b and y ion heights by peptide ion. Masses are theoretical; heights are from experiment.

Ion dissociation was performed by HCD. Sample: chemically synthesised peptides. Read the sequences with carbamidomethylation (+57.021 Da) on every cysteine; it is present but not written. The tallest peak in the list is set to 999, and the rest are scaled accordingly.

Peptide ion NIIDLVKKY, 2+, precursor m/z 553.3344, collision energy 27
182.081 : 120 "y1"
228.134 : 929 "b2"
310.176 : 200 "y2"
341.218 : 170 "b3"
438.271 : 220 "y3"
439.771 : 260 "y7 2+"
456.245 : 110 "b4"
462.797 : 30 "b8 2+"
496.313 : 160 "y8 2+"
537.340 : 100 "y4"
569.329 : 70 "b5"
650.424 : 150 "y5"
668.398 : 50 "b6"
765.451 : 450 "y6"
878.535 : 999 "y7"
924.588 : 40 "b8"

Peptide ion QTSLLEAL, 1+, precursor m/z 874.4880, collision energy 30
203.139 : 161 "y2"
230.114 : 870 "b2"
317.146 : 612 "b3"
430.230 : 999 "b4"
543.314 : 483 "b5"
743.393 : 322 "b7"

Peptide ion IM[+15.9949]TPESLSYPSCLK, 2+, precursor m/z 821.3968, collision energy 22
147.113 : 40 "y1"
260.197 : 30 "y2"
261.127 : 629 "b2"
362.174 : 719 "b3"
420.228 : 20 "y3"
507.260 : 20 "y4"
588.270 : 40 "b5"
604.312 : 549 "y5"
640.813 : 220 "y11 2+"
675.302 : 20 "b6"
691.337 : 519 "y12 2+"
764.855 : 110 "y13 2+"
767.376 : 160 "y6"
788.386 : 80 "b7"
854.408 : 310 "y7"
875.418 : 50 "b8"
967.492 : 90 "y8"
1038.481 : 110 "b9"
1054.524 : 120 "y9"
1183.566 : 40 "y10"
1280.619 : 999 "y11"
1381.667 : 609 "y12"